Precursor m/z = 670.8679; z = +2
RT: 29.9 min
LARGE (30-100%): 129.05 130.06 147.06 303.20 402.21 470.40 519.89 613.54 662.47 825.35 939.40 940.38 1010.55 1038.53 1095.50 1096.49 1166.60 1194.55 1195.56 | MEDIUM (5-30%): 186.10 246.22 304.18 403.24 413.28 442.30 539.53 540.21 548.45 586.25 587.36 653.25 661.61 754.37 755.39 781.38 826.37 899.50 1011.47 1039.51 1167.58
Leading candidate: DAVRGSPAANVGVK
Match confidence: 99%
Chemical formula: C56H97N19O19
Matched intensity: 78%
Backbone bonds with an ion: 9 of 13
Protein: Transthyretin (TTR, O46375)
Residues: 38-51
Organism: Bos taurus
Measured neutral mass: 1339.721 Da
Specificity: one end was not made by the enzyme
Order not shown by the fragments: A2-R4, G5-S6, P7-A8
Fragment matches:
| m/z | ion |
|---|---|
| 129.05 | y1-H2O |
| 147.06 | y1 |
| 246.22 | y2 |
| 303.20 | y3 |
| 402.21 | y4 |
| 403.24 | y4 isotope |
| 442.30 | b4 |
| 470.40 | b10 2+ |
| 519.89 | b11 2+ |
| 548.45 | b12 2+ |
| 586.25 | b6 |
| 587.36 | y6 |
| 613.54 | y13 2+ |
| 661.61 | parent-H2O 2+ |
| 754.37 | b8 |
| 755.39 | y8 |
| 825.35 | b9 |
| 826.37 | b9 isotope |
| 899.50 | y10 |
| 939.40 | b10 |
| 940.38 | b10 isotope |
| 1038.53 | b11 |
| 1039.51 | b11 isotope |
| 1095.50 | b12 |
| 1096.49 | b12 isotope |
| 1194.55 | b13 |
| 1195.56 | b13 isotope |

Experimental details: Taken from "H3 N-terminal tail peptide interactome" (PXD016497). The sample under study is from Xenopus laevis. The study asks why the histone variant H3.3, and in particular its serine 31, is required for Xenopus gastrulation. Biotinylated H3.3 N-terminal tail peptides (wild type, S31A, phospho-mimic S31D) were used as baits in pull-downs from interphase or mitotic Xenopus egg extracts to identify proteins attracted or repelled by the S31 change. For digestion, trypsin was used. Note that the data were acquired on Orbitrap Fusion with HCD fragmentation. Fragments were measured at unit resolution, so match them within 0.5 m/z.